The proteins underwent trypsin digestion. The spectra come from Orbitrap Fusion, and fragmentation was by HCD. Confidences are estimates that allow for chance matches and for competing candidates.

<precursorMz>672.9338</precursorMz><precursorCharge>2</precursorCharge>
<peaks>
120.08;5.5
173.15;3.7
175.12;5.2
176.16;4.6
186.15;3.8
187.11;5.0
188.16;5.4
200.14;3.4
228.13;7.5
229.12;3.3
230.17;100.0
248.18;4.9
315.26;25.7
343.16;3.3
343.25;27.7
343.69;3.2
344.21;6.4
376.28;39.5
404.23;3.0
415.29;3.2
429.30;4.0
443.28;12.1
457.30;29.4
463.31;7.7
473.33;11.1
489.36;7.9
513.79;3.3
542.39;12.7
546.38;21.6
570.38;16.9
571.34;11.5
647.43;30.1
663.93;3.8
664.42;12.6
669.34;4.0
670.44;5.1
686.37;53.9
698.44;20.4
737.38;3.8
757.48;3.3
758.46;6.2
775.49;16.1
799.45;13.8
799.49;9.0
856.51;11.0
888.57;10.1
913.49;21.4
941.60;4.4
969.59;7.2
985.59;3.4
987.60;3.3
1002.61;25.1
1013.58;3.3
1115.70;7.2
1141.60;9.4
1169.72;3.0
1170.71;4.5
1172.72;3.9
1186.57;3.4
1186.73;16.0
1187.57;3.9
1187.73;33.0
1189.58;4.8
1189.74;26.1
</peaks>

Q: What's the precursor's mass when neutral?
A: 1343.853 Da, i.e. (m/z − 1.00728) × 2.

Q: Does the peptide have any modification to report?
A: Yes, a TMT 6/10/11-plex tag on the N-terminus and a TMT 6/10/11-plex tag on K8.

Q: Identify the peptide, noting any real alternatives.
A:
1) (+229.16)-INLQTGLK(+229.16) [secure, 99%]

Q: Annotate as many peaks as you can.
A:
200.14: internal NL-CO
228.13: internal NL
230.17: whole tag
315.26: a1+
343.25: b1+
376.28: y1+
429.30: a2+
457.30: b2+
489.36: y2+
542.39: a3+
546.38: y3+
570.38: b3+
647.43: y4+
663.93: prec-H2O++
664.42: prec-NH3++
670.44: a4+
698.44: b4+
757.48: y5-H2O+
758.46: y5-NH3+
775.49: y5+
799.49: b5+
856.51: b6+
888.57: y6+
941.60: a7+
969.59: b7+
985.59: y7-NH3+
1002.61: y7+

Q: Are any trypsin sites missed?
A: It has none.

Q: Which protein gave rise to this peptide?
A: Nucleotide exchange factor Sil1 (Sil1, Q9VBV5), residues 57 to 64.